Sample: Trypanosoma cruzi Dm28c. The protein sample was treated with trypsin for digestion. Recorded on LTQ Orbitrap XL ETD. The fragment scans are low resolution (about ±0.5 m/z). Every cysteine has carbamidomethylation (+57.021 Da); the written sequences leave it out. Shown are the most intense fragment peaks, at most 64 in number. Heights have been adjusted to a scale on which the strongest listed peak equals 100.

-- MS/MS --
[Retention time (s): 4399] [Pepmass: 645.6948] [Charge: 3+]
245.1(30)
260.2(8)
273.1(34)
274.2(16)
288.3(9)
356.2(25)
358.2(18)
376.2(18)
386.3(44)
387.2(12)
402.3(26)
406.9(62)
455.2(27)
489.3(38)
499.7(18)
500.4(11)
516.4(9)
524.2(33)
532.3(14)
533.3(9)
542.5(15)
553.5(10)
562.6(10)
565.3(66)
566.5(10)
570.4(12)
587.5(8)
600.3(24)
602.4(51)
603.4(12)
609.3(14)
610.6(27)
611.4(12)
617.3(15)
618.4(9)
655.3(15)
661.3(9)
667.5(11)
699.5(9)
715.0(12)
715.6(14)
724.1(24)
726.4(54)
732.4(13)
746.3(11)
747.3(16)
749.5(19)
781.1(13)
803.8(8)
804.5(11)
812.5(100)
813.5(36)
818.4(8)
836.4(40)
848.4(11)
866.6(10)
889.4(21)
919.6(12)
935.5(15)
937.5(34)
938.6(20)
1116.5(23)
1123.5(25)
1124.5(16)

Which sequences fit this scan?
{"EPTPIQSIAWPILLNSR": 0.99}

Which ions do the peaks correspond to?
y7 (812.5) | y7++ (406.9) | y5 (602.4) | y4 (489.3) | y7 isotope (813.5) | b9 (937.5) | y2-NH3 or y4++ (245.1) | b13++ (724.1) | b9 isotope (938.6) | y3 (376.2) | y3-H2O or y6++ (358.2) | b13-H2O++ (715.0) | y5 isotope (603.4) | y14++ (804.5) | b12++ (667.5) | b10++ (562.6) | b8 (866.6) | y12++ (699.5)

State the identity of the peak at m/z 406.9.
The peak at m/z 406.9 belongs to y7++, i.e. the last 7 residues (PILLNSR), charge 2+.